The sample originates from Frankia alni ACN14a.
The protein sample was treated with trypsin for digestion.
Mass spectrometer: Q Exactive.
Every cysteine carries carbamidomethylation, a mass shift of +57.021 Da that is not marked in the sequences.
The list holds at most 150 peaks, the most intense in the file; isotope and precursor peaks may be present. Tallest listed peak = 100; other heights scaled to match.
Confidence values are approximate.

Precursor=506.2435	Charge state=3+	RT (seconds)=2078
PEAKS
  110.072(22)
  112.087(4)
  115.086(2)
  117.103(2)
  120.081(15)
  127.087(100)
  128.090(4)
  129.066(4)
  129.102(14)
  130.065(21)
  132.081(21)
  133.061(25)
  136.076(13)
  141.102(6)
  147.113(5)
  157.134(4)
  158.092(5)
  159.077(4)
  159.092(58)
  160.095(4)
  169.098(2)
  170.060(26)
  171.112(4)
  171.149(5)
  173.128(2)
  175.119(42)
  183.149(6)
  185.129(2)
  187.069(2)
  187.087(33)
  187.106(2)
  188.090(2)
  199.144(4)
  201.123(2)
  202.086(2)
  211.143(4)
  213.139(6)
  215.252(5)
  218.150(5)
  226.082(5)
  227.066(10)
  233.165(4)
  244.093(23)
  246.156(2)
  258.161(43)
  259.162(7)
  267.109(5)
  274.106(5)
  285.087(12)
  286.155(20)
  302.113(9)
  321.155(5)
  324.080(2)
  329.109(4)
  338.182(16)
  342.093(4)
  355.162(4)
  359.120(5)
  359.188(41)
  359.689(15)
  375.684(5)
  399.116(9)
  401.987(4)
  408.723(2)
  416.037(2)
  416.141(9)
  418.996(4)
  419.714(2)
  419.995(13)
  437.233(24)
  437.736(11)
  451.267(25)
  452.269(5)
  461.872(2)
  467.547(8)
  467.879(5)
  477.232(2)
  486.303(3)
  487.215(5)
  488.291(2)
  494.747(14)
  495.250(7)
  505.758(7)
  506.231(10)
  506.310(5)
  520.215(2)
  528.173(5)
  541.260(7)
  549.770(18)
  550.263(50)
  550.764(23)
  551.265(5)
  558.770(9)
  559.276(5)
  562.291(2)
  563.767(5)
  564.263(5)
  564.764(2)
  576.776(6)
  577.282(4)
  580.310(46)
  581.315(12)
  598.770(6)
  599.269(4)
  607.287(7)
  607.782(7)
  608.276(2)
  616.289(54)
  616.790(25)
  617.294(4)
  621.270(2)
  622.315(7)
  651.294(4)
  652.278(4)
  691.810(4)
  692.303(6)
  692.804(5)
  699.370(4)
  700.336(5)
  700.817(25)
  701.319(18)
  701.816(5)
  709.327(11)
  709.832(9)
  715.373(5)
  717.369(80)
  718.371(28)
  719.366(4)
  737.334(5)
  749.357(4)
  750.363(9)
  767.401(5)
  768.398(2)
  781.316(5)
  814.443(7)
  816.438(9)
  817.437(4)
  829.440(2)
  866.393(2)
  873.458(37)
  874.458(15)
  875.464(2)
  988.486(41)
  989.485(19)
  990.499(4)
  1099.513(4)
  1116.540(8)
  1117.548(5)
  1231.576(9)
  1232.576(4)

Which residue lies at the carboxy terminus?
Arginine [R].

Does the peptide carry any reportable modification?
No, none.

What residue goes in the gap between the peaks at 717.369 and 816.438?
The separation is 99.069, consistent with valine (V) at residue mass 99.068.

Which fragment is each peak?
* 717.369 = y5
* 159.092 = Imm-W
* 616.289 = y10++
* 550.263 = y9-NH3++
* 580.310 = y4
* 258.161 = a2
* 175.119 = y1
* 359.188 = y5++
* 988.486 = y8
* 873.458 = y7
* 718.371 = y5 isotope
* 451.267 = y3
* 616.790 = y10++ isotope
* 700.817 = y11-NH3++
* 437.233 = y7++
* 244.093 = internal-DQ
* 550.764 = y9-NH3++ isotope
* 110.072 = Imm-H
* 286.155 = b2
* 989.485 = y8 isotope
* 701.319 = y11-NH3++ isotope
* 549.770 = y9-H2O++
* 338.182 = y2
* 874.458 = y7 isotope
* 359.689 = y5++ isotope
* 494.747 = y8++
* 136.076 = Imm-Y
* 581.315 = y4 isotope
* 437.736 = y7++ isotope
* 709.327 = y11++
* 816.438 = y6
* 709.832 = y11++ isotope
* 302.113 = internal-WD
* 558.770 = y9++
* 416.141 = internal-DQDG
* 1231.576 = y10
* 1116.540 = y9
* 607.287 = y10-H2O++
* 259.162 = a2 isotope
* 495.250 = y8++ isotope
* 700.336 = y5-NH3
* 158.092 = y1-NH3
* 359.120 = internal-DQD
* 321.155 = y2-NH3
* 701.816 = y11-NH3++ 2nd isotope
* 559.276 = y9++ isotope
* 267.109 = internal-HE
* 452.269 = y3 isotope
* 551.265 = y9-NH3++ 2nd isotope
* 1117.548 = y9 isotope
* 160.095 = Imm-W isotope
* 1232.576 = y10 isotope
* 617.294 = y10++ 2nd isotope
* 817.437 = y6 isotope
* 112.087 = Imm-R-NH3
* 1099.513 = y9-NH3
* 875.464 = y7 2nd isotope
* 408.723 = y6++

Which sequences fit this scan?
VWDQDGVHEIYR
Confidence: 0.99
Competing matches: none found